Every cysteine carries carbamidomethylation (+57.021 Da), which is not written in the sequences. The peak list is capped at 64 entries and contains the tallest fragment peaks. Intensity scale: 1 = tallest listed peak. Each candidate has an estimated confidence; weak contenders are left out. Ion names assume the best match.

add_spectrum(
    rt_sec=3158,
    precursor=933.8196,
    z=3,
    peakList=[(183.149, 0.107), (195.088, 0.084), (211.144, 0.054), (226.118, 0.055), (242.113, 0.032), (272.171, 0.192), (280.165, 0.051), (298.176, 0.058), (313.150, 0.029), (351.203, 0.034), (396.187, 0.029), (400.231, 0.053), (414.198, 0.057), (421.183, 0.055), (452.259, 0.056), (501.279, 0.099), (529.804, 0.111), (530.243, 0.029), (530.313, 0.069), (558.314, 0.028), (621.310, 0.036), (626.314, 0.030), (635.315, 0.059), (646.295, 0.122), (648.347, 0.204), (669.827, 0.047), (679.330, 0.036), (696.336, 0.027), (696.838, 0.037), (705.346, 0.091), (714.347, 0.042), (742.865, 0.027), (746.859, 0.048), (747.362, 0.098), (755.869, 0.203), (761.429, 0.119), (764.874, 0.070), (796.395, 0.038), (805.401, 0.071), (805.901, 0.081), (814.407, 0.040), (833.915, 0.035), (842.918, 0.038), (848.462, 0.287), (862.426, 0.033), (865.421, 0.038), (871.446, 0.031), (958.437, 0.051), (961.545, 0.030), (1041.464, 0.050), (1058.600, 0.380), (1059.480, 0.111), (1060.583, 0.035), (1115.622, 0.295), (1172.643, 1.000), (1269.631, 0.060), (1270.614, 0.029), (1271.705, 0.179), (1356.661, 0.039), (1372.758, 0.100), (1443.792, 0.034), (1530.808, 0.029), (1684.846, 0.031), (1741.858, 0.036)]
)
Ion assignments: y2+ 272.17, y3+ 400.23, y4+ 501.28, y5+ 648.35, y6+ 761.43, y7+ 848.46, y8+ 961.55, y9+ 1058.60, y9++ 529.80, y10+ 1115.62, y10++ 558.31, y11+ 1172.64, y12+ 1271.71, y13+ 1372.76, y14+ 1443.79, b2+ 195.09, b4+ 421.18, b6+ 646.30, b9+ 958.44, b10+ 1059.48, b10++ 530.24, b12+ 1269.63, b12++ 635.32, b13+ 1356.66, b14++ 714.35, b15++ 764.87, b16++ 814.41, b17++ 842.92, b18+ 1741.86, b12-H2O++ 626.31, b13-H2O++ 669.83, b14-H2O++ 705.35, b15-H2O++ 755.87, b16-H2O++ 805.40, b16-NH3++ 805.90, b17-H2O++ 833.92, b18-H2O++ 862.43, int(PL-CO) 183.15, int(PL) 211.14, int(PQ) 226.12, int(PLS-H2O) 280.17, int(PLS) 298.18, int(PTN) 313.15, int(PTNT) 414.20
Peptide candidates:
- GHPEPQPTNTPLSATVGGPISLFTQPR | very strong
Chemical formula: C124H195N35O39
Calculated monoisotopic mass: 2798.4351 Da
Share of listed intensity explained: 86%
Bond coverage: 19 of 26
Protein match: Putative uncharacterized protein LINC02908 (LINC02908, Q6ZV77)
Organism: Homo sapiens
Order not shown by the fragments: G1-H2, P3-E4, P5-Q6, P7-N9, P11-L12, P26-R27

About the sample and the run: Organism of origin: Homo sapiens. Proteins were subjected to digestion with trypsin. Which fragmentation method? HCD.